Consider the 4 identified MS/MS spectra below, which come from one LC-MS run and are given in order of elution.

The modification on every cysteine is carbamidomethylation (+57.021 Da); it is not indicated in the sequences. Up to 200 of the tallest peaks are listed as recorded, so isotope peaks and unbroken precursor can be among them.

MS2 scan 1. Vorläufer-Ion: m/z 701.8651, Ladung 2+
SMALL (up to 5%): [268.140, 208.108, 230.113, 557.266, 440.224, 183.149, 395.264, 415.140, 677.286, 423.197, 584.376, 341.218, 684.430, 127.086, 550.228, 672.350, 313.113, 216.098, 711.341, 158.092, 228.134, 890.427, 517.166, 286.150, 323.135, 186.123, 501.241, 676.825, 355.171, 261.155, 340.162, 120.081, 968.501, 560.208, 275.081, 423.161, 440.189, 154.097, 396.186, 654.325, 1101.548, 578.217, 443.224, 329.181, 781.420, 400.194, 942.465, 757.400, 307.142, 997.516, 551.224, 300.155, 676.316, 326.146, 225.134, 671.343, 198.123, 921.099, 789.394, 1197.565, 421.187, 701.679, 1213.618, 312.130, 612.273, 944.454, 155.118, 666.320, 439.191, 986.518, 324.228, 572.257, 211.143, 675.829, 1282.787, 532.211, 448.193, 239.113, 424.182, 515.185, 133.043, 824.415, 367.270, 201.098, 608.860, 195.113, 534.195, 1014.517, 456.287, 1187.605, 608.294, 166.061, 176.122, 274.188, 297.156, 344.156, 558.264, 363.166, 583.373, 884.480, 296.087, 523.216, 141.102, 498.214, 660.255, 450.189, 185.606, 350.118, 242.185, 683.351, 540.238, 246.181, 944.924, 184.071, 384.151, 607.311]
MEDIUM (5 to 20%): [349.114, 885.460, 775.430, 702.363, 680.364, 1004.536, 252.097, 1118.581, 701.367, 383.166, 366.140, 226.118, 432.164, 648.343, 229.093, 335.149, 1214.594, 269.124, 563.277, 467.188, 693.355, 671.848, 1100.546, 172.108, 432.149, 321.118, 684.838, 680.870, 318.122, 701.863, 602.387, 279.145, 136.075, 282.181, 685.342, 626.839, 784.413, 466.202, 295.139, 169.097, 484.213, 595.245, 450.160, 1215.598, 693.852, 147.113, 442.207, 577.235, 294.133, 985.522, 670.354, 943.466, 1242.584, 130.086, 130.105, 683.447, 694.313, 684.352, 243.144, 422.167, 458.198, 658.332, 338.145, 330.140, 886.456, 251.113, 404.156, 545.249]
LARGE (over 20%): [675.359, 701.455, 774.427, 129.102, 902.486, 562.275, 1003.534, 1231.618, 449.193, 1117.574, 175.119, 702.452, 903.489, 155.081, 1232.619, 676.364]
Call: [Carbamyl]-KNNTQVLINCR, confident
Mods: carbamylation on the N-terminus
Explained intensity: 51%
Bonds covered: 10 of 10
Ions assigned: 133.043 (immonium C(cam)), 158.092 (y1-NH3), 172.108 (b1), 175.119 (y1), 176.122 (y1+i), 201.098 (int. NN-CO), 216.098 (int. NT), 228.134 (int. QV), 229.093 (int. NN), 230.113 (int. TQ), 268.140 (b2-H2O), 269.124 (b2-NH3), 275.081 (int. NC), 286.150 (b2), 312.130 (int. NNT-H2O), 318.122 (y2-NH3), 326.146 (int. NTQ-H2O), 329.181 (int. TQV), 330.140 (int. NNT), 335.149 (y2), 341.218 (int. QVL), 344.156 (int. NTQ), 383.166 (b3-NH3), 400.194 (b3), 432.164 (y3-NH3), 443.224 (int. NTQV), 449.193 (y3), 458.198 (int. NNTQ), 484.213 (b4-NH3), 501.241 (b4), 545.249 (y4-NH3), 562.275 (y4), 563.277 (y4+i), 607.311 (y10-H2O²⁺), 612.273 (b5-NH3), 658.332 (y5-NH3), 675.359 (y5), 676.364 (y5+i), 693.355 (precursor-NH3²⁺), 693.852 (precursor-NH3²⁺+i), 701.863 (precursor²⁺), 711.341 (b6-NH3), 757.400 (y6-NH3), 774.427 (y6), 775.430 (y6+i), 885.460 (y7-NH3), 902.486 (y7), 903.489 (y7+i), 985.522 (y8-H2O), 986.518 (y8-H2O+i), 1003.534 (y8), 1004.536 (y8+i), 1100.546 (y9-NH3), 1101.548 (y9-NH3+i), 1117.574 (y9), 1118.581 (y9+i), 1213.618 (y10-H2O), 1214.594 (y10-NH3), 1215.598 (y10-NH3+i), 1231.618 (y10), 1232.619 (y10+i)

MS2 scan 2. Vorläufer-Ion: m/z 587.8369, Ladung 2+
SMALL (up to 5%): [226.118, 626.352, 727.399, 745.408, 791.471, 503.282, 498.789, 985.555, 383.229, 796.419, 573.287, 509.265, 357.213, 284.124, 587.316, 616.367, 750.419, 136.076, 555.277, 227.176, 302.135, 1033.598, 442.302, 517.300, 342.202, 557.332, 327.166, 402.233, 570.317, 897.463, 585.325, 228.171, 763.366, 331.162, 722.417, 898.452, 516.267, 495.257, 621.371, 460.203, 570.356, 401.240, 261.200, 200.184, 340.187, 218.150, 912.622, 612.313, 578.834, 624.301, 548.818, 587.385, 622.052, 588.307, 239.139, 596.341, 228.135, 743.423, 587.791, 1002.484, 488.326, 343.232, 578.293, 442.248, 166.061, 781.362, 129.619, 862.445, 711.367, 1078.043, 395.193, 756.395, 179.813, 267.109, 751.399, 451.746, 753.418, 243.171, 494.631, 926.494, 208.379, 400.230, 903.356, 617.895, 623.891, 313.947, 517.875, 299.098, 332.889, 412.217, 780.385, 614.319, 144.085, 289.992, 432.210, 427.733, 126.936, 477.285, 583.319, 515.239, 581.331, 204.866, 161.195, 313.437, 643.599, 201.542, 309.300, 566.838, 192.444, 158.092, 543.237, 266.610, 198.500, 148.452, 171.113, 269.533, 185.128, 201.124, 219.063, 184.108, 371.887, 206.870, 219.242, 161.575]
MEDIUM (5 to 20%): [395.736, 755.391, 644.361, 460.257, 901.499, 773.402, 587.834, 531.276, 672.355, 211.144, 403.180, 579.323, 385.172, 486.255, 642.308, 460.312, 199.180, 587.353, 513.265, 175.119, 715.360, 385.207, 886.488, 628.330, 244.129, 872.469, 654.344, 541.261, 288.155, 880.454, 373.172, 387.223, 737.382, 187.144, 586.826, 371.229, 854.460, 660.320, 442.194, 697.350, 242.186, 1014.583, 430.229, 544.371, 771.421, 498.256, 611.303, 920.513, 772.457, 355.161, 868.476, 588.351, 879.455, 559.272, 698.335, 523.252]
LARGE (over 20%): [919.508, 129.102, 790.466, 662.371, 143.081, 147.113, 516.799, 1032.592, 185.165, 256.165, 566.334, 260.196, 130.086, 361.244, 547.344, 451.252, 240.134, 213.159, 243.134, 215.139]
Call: [Carbamyl]-VLEKDSVTLK, confident
Mods: carbamylation on the N-terminus
Explained intensity: 65%
Bonds covered: 9 of 9
Ions assigned: 129.102 (y1-H2O), 130.086 (y1-NH3), 143.081 (b1), 144.085 (b1+i), 147.113 (y1), 187.144 (int. TL-CO), 201.124 (int. VT), 215.139 (int. TL), 228.171 (a2), 242.186 (y2-H2O), 243.134 (int. LE), 243.171 (y2-NH3), 244.129 (int. KD), 256.165 (b2), 260.196 (y2), 261.200 (y2+i), 284.124 (int. DSV-H2O), 288.155 (int. SVT), 302.135 (int. DSV), 331.162 (int. KDS), 343.232 (y3-H2O), 355.161 (int. EKD-H2O), 357.213 (a3), 361.244 (y3), 371.229 (int. LEK), 373.172 (int. EKD), 385.207 (b3), 387.223 (y7-NH3²⁺), 395.736 (y7²⁺), 401.240 (int. SVTL), 403.180 (int. DSVT), 430.229 (int. KDSV), 442.302 (y4-H2O), 451.252 (y8-H2O²⁺), 451.746 (y8-NH3²⁺), 460.203 (int. EKDS), 460.257 (y8²⁺), 460.312 (y4), 486.255 (int. LEKD), 516.799 (y9²⁺), 517.300 (y9²⁺+i), 547.344 (y5), 578.834 (precursor-H2O²⁺), 579.323 (precursor-NH3²⁺), 587.834 (precursor²⁺), 611.303 (b5-NH3), 612.313 (b5-NH3+i), 628.330 (b5), 644.361 (y6-H2O), 662.371 (y6), 697.350 (b6-H2O), 698.335 (b6-NH3), 715.360 (b6), 772.457 (y7-H2O), 790.466 (y7), 791.471 (y7+i), 796.419 (b7-H2O), 897.463 (b8-H2O), 898.452 (b8-NH3), 901.499 (y8-H2O), 919.508 (y8), 920.513 (y8+i), 1014.583 (y9-H2O), 1032.592 (y9), 1033.598 (y9+i)

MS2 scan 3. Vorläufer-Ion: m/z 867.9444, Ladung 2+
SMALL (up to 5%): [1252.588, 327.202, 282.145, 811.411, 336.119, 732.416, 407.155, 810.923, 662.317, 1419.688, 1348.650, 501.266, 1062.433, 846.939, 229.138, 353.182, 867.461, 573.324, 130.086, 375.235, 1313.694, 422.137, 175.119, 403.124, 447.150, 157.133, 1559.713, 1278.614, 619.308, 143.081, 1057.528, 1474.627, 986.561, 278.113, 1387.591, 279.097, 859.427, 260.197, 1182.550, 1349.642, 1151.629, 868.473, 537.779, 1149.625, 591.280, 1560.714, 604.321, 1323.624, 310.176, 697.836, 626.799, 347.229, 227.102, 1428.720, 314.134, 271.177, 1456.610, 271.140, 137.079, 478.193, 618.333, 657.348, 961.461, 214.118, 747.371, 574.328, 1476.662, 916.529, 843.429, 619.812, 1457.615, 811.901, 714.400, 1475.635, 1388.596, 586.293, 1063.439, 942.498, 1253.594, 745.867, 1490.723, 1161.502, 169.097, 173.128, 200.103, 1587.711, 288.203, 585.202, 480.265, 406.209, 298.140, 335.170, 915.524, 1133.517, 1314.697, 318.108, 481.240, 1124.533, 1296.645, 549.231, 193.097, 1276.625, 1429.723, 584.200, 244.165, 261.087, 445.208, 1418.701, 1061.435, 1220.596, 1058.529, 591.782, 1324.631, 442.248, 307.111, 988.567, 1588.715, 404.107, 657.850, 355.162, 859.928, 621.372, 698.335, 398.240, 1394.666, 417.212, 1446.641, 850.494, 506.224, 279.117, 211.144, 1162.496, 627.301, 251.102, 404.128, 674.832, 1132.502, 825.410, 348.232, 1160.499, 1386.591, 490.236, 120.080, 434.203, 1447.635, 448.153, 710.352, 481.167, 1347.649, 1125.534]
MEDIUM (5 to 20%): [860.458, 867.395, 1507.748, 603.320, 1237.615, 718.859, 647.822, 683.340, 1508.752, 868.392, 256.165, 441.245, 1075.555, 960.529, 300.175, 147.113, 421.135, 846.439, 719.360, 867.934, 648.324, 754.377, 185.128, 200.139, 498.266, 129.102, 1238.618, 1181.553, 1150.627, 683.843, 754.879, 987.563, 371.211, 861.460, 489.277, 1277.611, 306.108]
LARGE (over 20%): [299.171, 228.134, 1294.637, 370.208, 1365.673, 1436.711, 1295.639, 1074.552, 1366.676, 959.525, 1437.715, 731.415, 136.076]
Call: [Carbamyl]-ALAAAGYDVEKNNSRI, confident
Mods: carbamylation on the N-terminus
Explained intensity: 73%
Bonds covered: 14 of 15
Ions assigned: 136.076 (immonium Y), 137.079 (immonium Y+i), 143.081 (int. AA), 157.133 (int. LA-CO), 185.128 (int. LA), 200.103 (int. AAG), 200.139 (a2), 214.118 (int. AAA), 228.134 (b2), 229.138 (b2+i), 251.102 (int. YD-CO), 256.165 (int. LAA), 271.140 (int. AAAG), 271.177 (a3), 279.097 (int. YD), 288.203 (y2), 299.171 (b3), 300.175 (b3+i), 327.202 (int. LAAA), 336.119 (int. GYD), 370.208 (b4), 371.211 (b4+i), 375.235 (y3), 407.155 (int. AGYD), 441.245 (b5), 442.248 (b5+i), 480.265 (y8²⁺), 489.277 (y4), 498.266 (b6), 537.779 (y9²⁺), 586.293 (y5-NH3), 603.320 (y5), 604.321 (y5+i), 619.308 (y10²⁺), 619.812 (y10²⁺+i), 647.822 (y11²⁺), 648.324 (y11²⁺+i), 674.832 (y12-NH3²⁺), 683.340 (y12²⁺), 683.843 (y12²⁺+i), 710.352 (y13-NH3²⁺), 718.859 (y13²⁺), 719.360 (y13²⁺+i), 731.415 (y6), 732.416 (y6+i), 745.867 (y14-NH3²⁺), 754.377 (y14²⁺), 754.879 (y14²⁺+i), 810.923 (y15²⁺), 843.429 (y7-NH3), 859.427 (precursor-NH3²⁺), 859.928 (precursor-NH3²⁺+i), 860.458 (y7), 861.460 (y7+i), 942.498 (y8-NH3), 959.525 (y8), 960.529 (y8+i), 1057.528 (y9-NH3), 1058.529 (y9-NH3+i), 1074.552 (y9), 1075.555 (y9+i), 1220.596 (y10-NH3), 1237.615 (y10), 1238.618 (y10+i), 1276.625 (y11-H2O), 1277.611 (y11-NH3), 1278.614 (y11-NH3+i), 1294.637 (y11), 1295.639 (y11+i), 1296.645 (y11+2i), 1348.650 (y12-NH3), 1349.642 (y12-NH3+i), 1365.673 (y12), 1366.676 (y12+i), 1418.701 (y13-H2O), 1419.688 (y13-NH3), 1436.711 (y13), 1437.715 (y13+i), 1490.723 (y14-NH3), 1507.748 (y14), 1508.752 (y14+i)

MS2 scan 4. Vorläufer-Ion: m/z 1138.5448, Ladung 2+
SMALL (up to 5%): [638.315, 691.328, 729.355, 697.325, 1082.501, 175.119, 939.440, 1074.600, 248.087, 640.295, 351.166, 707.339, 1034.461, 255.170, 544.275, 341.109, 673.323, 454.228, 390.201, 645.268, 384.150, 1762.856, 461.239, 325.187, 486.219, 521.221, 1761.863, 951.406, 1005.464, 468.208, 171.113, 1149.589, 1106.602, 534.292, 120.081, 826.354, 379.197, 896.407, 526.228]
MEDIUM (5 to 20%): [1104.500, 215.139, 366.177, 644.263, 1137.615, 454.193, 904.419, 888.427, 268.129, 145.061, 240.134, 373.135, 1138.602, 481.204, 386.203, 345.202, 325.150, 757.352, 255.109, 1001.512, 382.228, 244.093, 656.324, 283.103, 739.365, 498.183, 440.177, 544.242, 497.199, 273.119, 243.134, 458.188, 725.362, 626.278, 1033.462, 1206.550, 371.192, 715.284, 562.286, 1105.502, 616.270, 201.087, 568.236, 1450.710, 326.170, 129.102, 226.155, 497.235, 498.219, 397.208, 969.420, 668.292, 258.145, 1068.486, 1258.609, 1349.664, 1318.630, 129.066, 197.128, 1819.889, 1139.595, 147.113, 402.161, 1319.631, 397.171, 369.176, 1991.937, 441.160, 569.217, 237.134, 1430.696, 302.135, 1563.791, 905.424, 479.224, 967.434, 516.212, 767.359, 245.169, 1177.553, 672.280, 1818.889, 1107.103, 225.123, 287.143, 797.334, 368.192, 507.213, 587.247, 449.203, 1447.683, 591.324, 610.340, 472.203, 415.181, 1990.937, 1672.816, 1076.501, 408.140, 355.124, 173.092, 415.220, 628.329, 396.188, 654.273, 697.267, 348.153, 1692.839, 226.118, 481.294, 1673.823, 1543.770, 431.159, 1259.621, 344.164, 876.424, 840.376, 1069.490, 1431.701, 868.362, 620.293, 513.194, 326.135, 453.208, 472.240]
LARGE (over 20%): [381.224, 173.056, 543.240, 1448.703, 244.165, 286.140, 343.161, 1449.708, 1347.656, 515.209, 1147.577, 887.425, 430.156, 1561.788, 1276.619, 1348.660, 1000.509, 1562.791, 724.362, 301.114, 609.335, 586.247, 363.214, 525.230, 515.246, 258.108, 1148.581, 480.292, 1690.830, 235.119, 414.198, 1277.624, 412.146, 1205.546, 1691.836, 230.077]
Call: [Carbamyl]-EIGDGAELTAEFLYDEVHPK, confident
Mods: carbamylation on the N-terminus
Explained intensity: 64%
Bonds covered: 19 of 19
Ions assigned: 120.081 (immonium F), 129.066 (int. GA), 129.102 (y1-H2O), 145.061 (a1), 147.113 (y1), 171.113 (int. IG), 173.056 (b1), 173.092 (int. TA), 197.128 (int. LT-H2O), 201.087 (int. AE), 215.139 (int. LT), 225.123 (int. EL-H2O), 226.155 (y2-H2O), 230.077 (int. GDG), 235.119 (int. HP), 237.134 (int. VH), 243.134 (int. EL), 244.093 (int. DGA), 244.165 (y2), 245.169 (y2+i), 258.108 (int. GAE), 258.145 (a2), 268.129 (b2-H2O), 286.140 (b2), 287.143 (b2+i), 301.114 (int. GDGA), 302.135 (int. TAE), 325.150 (b3-H2O), 343.161 (b3), 344.164 (b3+i), 348.153 (int. AEF), 363.214 (y3-H2O), 366.177 (int. EVH), 371.192 (int. GAEL), 373.135 (int. DGAE), 381.224 (y3), 382.228 (y3+i), 390.201 (int. EFL), 408.140 (int. YDE), 415.220 (int. AELT), 440.177 (b4-H2O), 449.203 (int. TAEF), 458.188 (b4), 461.239 (int. AEFL), 480.292 (y4), 481.204 (int. DEVH), 481.294 (y4+i), 497.199 (b5-H2O), 515.209 (b5), 516.212 (b5+i), 521.221 (int. LYDE), 568.236 (b6-H2O), 586.247 (b6), 587.247 (b6+i), 591.324 (y5-H2O), 609.335 (y5), 610.340 (y5+i), 707.339 (y6-NH3), 715.284 (b7), 724.362 (y6), 725.362 (y6+i), 887.425 (y7), 888.427 (y7+i), 1000.509 (y8), 1001.512 (y8+i), 1147.577 (y9), 1148.581 (y9+i), 1149.589 (y9+2i), 1258.609 (y10-H2O), 1259.621 (y10-H2O+i), 1276.619 (y10), 1277.624 (y10+i), 1347.656 (y11), 1348.660 (y11+i), 1349.664 (y11+2i), 1430.696 (y12-H2O), 1431.701 (y12-H2O+i), 1448.703 (y12), 1449.708 (y12+i), 1450.710 (y12+2i), 1543.770 (y13-H2O), 1561.788 (y13), 1562.791 (y13+i), 1563.791 (y13+2i), 1672.816 (y14-H2O), 1673.823 (y14-H2O+i), 1690.830 (y14), 1691.836 (y14+i), 1692.839 (y14+2i), 1761.863 (y15), 1762.856 (y15+i), 1818.889 (y16), 1819.889 (y16+i), 1990.937 (y18), 1991.937 (y18+i)

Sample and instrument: Sample: Homo sapiens. Tandem mass spectra were obtained by HCD.